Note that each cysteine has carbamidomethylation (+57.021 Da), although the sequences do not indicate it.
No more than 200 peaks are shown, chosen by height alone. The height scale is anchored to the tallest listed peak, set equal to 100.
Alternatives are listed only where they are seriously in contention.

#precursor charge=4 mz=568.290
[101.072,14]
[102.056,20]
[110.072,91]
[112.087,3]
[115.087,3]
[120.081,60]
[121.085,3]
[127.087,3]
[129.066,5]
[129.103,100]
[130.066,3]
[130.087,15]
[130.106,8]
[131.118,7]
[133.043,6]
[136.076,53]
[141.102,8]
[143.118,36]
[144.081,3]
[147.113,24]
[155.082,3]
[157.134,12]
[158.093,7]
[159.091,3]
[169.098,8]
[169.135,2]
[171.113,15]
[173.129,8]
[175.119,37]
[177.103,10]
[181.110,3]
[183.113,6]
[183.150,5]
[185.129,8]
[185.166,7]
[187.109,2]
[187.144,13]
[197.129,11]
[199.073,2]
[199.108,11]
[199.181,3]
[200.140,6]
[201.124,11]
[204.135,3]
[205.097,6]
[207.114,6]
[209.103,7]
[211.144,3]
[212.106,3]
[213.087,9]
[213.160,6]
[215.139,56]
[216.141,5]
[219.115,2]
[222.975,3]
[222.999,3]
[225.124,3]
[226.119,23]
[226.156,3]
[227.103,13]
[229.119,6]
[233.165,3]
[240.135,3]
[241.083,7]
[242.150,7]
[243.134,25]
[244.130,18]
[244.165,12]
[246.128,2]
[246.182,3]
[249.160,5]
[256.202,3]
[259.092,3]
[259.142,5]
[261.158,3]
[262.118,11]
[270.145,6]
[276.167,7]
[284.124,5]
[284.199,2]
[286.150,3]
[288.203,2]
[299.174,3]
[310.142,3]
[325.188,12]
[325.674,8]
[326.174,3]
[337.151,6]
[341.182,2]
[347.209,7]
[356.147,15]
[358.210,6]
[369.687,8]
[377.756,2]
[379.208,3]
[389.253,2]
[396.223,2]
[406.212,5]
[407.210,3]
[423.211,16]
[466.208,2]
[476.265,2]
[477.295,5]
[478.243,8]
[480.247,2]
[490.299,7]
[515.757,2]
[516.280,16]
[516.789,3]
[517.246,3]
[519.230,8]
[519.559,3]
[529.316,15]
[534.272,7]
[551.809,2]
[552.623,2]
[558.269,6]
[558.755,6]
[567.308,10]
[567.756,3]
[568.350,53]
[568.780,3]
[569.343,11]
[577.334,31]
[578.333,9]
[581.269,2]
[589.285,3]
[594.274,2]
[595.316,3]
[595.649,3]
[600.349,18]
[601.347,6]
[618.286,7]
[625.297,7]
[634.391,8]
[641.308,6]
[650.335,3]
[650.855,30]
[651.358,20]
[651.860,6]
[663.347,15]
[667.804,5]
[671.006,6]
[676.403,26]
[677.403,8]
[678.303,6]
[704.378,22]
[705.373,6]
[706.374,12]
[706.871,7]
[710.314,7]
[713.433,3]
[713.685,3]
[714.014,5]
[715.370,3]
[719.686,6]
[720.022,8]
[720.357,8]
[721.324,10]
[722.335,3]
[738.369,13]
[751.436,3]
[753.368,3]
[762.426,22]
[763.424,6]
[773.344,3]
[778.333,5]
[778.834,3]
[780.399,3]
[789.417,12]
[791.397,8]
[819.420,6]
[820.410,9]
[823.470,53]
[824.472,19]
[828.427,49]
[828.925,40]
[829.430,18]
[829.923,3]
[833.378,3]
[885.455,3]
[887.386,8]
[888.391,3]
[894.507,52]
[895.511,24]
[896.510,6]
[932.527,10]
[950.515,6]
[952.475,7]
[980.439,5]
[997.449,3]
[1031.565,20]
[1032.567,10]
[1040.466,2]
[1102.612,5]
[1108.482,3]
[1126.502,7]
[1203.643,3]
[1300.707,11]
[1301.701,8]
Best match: LEEDKPEEPTAHAFVSTLTR [0.99]
PTMs: none
Chemical formula: C99H156N26O35
Theoretical neutral mass: 2269.1226 Da
Share of listed intensity explained: 42%
Protein: Fatty acid synthase (FASN, P49327)
Location: 1519-1538
Species: Homo sapiens
Peak identities: E immonium (102.056); H immonium (110.072); R-NH3 immonium (112.087); F immonium (120.081); F immonium 13C (121.085); y1-NH3 (158.093); y1 (175.119); a2 (215.139); a2 13C (216.141); b2-H2O (225.124); b2 (243.134); y2-NH3 (259.142); int. PTA (270.145); y2 (276.167); int. DKP (341.182); int. PEE (356.147); y3 (389.253); int. PTAHA (478.243); y4 (490.299); y10²⁺ (551.809); y15³⁺ (552.623); y5 (577.334); y5 13C (578.333); y16³⁺ (595.316); y16³⁺ 13C (595.649); y12²⁺ (650.855); y12²⁺ 13C (651.358); y12²⁺ 13C2 (651.860); y6 (676.403); y6 13C (677.403); y13-H2O²⁺ (706.374); y13-H2O²⁺ 13C (706.871); y13²⁺ (715.370); y19³⁺ (719.686); y19³⁺ 13C (720.022); y19³⁺ 13C2 (720.357); y15-H2O²⁺ (819.420); y7 (823.470); y7 13C (824.472); y15²⁺ (828.427); y15²⁺ 13C (828.925); y15²⁺ 13C2 (829.430); y8 (894.507); y8 13C (895.511); y8 13C2 (896.510); y9 (1031.565); y9 13C (1032.567); y10 (1102.612); y11 (1203.643); y12 (1300.707); y12 13C (1301.701)

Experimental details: This one is from Homo sapiens. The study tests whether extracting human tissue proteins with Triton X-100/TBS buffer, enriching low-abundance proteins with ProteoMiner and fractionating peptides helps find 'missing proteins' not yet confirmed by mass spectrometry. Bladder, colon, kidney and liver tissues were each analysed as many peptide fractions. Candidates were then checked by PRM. The sample: material: liver tissue; method: LC-MS/MS, Q Exactive HF. Fragmentation was carried out by HCD.